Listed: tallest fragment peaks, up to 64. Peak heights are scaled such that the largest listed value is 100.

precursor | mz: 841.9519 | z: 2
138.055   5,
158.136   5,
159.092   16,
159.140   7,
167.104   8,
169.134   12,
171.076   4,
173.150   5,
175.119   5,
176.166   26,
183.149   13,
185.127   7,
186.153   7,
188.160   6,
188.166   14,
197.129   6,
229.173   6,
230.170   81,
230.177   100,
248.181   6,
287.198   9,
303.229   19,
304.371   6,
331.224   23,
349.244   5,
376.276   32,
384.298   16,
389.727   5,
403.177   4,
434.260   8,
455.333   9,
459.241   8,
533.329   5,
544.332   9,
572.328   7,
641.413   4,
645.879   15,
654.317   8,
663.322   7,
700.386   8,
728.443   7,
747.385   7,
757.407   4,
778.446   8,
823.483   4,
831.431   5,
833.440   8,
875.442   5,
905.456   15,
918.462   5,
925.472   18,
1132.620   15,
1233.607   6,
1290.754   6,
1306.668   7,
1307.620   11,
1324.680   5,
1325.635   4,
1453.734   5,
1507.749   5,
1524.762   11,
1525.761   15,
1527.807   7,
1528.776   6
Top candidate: [TMT6plex]-FGVEQDRMDK[TMT6plex]
Estimated probability: 90%
Elemental formula: C67[13C]8H121N17[15N]2O22S
Calculated monoisotopic mass: 1681.8863 Da
Mass error: +1.7 ppm
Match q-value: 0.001
Protein match: Src substrate cortactin (CTTN, Q14247)
Residues: 88-97
Taxon: Homo sapiens
Precursor neutral mass: 1681.889 Da
Identified fragments:
138.055   5 "none",
158.136   5 "none",
159.092   16 "none",
159.140   7 "none",
167.104   8 "none",
169.134   12 "none",
171.076   4 "none",
173.150   5 "none",
175.119   5 "none",
176.166   26 "none",
183.149   13 "none",
185.127   7 "none",
186.153   7 "none",
188.160   6 "none",
188.166   14 "none",
197.129   6 "none",
229.173   6 "none",
230.170   81 "intact tag",
230.177   100 "none",
248.181   6 "none",
287.198   9 "none",
303.229   19 "none",
304.371   6 "none",
331.224   23 "none",
349.244   5 "a1+",
376.276   32 "y1+",
384.298   16 "none",
389.727   5 "none",
403.177   4 "none",
434.260   8 "b2+",
455.333   9 "none",
459.241   8 "none",
533.329   5 "b3+",
544.332   9 "none",
572.328   7 "none",
641.413   4 "none",
645.879   15 "none",
654.317   8 "b9++",
663.322   7 "none",
700.386   8 "none",
728.443   7 "none",
747.385   7 "none",
757.407   4 "none",
778.446   8 "y4+",
823.483   4 "none",
831.431   5 "none",
833.440   8 "precursor-NH3++",
875.442   5 "none",
905.456   15 "b6+",
918.462   5 "none",
925.472   18 "none",
1132.620   15 "none",
1233.607   6 "none",
1290.754   6 "none",
1306.668   7 "y9+",
1307.620   11 "b9+",
1324.680   5 "none",
1325.635   4 "none",
1453.734   5 "none",
1507.749   5 "none",
1524.762   11 "none",
1525.761   15 "none",
1527.807   7 "none",
1528.776   6 "none"

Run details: organism=Homo sapiens. Recorded for this sample: run type: fraction series; material: cells; fraction: 4. The proteins had been digested by trypsin. Instrument: Q Exactive HF, HCD.